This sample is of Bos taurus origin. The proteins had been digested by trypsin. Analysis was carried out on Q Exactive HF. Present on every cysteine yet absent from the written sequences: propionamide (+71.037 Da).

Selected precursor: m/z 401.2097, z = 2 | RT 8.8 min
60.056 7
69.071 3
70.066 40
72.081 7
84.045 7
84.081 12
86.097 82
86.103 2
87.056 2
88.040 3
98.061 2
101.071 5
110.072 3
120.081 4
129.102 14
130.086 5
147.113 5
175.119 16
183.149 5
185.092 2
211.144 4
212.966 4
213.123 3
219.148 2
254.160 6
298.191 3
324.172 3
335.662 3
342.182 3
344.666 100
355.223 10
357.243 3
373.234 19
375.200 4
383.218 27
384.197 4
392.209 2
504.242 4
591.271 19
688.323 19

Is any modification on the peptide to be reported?
No modification to report.

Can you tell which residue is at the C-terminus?
K, that is, lysine.

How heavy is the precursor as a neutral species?
The m/z less the proton mass (1.00728), all multiplied by 2, is 800.405 Da.

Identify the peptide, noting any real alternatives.
IPSENNK (98%)

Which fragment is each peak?
147.11: y1+ | 375.20: y3+ | 504.24: y4+ | 591.27: y5+ | 688.32: y6+ | 344.67: y6++ | 211.14: b2+ | 129.10: y1-H2O+ | 130.09: y1-NH3+ | 335.66: y6-H2O++ | 183.15: a2+ | 392.21: precursor-H2O++ | 185.09: internal-PS | 70.07: immonium P | 84.05: immonium E-H2O | 84.08: immonium K-NH3 | 86.10: immonium L/I | 87.06: immonium N

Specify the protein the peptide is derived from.
Vesicle-associated membrane protein 7 (VAMP7, Q17QI5), residues 36 to 42.